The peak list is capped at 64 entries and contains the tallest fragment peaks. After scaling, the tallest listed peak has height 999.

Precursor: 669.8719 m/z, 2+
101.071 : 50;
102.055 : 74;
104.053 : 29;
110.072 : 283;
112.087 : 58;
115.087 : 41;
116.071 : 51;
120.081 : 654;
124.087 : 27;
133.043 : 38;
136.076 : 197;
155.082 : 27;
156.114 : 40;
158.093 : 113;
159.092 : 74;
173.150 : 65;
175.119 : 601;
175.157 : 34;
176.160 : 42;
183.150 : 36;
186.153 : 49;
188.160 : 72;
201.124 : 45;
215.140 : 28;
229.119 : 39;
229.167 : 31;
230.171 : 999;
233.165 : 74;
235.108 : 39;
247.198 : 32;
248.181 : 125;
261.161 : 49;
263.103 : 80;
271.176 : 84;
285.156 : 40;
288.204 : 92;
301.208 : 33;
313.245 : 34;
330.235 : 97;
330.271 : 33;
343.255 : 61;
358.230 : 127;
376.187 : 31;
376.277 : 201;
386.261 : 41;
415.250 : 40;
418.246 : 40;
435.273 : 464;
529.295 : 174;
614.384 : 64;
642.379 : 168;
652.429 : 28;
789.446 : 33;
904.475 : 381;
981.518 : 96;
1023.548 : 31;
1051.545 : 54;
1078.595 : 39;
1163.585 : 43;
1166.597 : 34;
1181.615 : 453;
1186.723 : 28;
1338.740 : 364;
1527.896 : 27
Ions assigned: 101.071 Imm-Q | 112.087 Imm-R-NH3 | 120.081 Imm-F | 158.093 y1-NH3 | 175.119 y1 | 230.171 cleaved tag | 233.165 internal LF-CO | 235.108 internal FD-CO | 261.161 internal LF | 263.103 internal FD | 271.176 y2-NH3 | 285.156 internal GNL | 288.204 y2 | 330.235 a1 | 358.230 b1 | 376.187 internal LFD | 415.250 b2 | 418.246 y3-NH3 | 435.273 y3 | 529.295 b3 | 614.384 a4 | 642.379 b4 | 789.446 b5 | 904.475 b6 | 981.518 y8 | 1023.548 a7 | 1051.545 b7 | 1338.740 precursor
Proposed sequence: (tmt)-QGNLFDFLR
Assignment confidence: 99%
Next best: none found
Modifications: a TMT 6/10/11-plex tag on the N-terminus
Mass error: -0.2 ppm
Protein match: 5'-nucleotidase domain-containing protein 2 (NT5DC2, Q9H857)
Stretches of unproven order: none

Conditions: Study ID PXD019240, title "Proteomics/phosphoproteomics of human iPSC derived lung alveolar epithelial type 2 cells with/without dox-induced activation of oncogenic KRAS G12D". Taxonomy: Homo sapiens. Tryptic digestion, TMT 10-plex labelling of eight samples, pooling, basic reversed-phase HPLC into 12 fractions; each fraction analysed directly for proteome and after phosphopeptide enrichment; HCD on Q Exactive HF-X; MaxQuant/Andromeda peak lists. Sample conditions: strain: iPSC line with NKX2-1 GFP and SFTPC tdTomato reporters; material: iPSC-derived alveolar epithelial type 2 cells; genotype: doxycycline-inducible KRAS G12D in AAVS1; extract: whole proteome; tmt mix: doxycycline vs vehicle. Proteins were digested with trypsin. Instrument of acquisition: Q Exactive HF-X. Note that fragments of known charge are reported as if singly charged.